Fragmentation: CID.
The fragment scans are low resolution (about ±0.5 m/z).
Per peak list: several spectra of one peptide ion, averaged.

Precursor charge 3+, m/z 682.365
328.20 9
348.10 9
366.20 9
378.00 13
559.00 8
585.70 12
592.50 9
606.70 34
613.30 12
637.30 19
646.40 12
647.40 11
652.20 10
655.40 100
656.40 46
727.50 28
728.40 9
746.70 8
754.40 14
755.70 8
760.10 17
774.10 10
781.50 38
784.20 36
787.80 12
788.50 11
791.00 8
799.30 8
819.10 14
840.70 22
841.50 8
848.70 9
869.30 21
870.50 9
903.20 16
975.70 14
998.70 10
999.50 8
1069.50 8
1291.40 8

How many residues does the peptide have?
Number of residues: 18.

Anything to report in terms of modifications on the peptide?
No.

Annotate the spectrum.
655.40	y5
328.20	y5^2
754.40	y6 +V
378.00	y6^2
869.30	y7 +D
998.70	y8 +E
1069.50	y9 +A
727.50	y13^2
784.20	y14^2 +L
840.70	y15^2 +I
606.70	y16^3 +H
366.20	b3 +LDH
592.50	b5 +IL
1291.40	b12
646.40	b12^2
348.10	b3-H2O
637.30	y5-H2O or b12-H2O^2
656.40	y5 iso1

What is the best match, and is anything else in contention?
LDHILSPVTAEDVPFHVR (0.99)